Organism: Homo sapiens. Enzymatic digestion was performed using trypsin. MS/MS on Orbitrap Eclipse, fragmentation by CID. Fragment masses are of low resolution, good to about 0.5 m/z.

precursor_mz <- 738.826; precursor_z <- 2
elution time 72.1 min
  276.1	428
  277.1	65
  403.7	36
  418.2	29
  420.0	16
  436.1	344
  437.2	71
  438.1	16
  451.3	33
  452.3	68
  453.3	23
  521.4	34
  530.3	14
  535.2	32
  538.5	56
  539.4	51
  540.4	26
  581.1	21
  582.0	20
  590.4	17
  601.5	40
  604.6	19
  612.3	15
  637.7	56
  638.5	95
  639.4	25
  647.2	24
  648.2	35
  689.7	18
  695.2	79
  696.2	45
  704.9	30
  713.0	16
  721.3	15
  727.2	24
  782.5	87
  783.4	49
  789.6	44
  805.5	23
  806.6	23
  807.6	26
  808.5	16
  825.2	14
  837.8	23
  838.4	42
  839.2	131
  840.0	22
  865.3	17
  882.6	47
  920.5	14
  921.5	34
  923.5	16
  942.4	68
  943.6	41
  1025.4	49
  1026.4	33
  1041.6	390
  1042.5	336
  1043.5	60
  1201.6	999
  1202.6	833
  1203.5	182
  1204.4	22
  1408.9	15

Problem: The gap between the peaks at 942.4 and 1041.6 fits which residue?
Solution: A residue mass of 99.1, that of valine (V), matches the observed gap of 99.2.

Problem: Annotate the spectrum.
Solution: 276.1 [y2 +PC(cam)]; 436.1 [y3 +C(cam)]; 535.2 [y4 +V]; 695.2 [y5 +C(cam)]; 1025.4 [y8 +C(cam)GL]; 452.3 [b1 +(tmtpro)-F]; 612.3 [b2 +C(cam)]; 782.5 [b4 +GL]; 942.4 [b5 +C(cam)]; 1041.6 [b6 +V]; 1201.6 [b7 +C(cam)]; 418.2 [y3-H2O]; 437.2 [y3 M+1]; 453.3 [b1 M+1]; 696.2 [y5 M+1]; 783.4 [b4 M+1]; 943.6 [b5 M+1]; 1026.4 [y8 M+1]; 1202.6 [b7 M+1]

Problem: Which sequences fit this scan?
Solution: (tmtpro)-FC(cam)GLC(cam)VC(cam)PC(cam) (secure, 99%)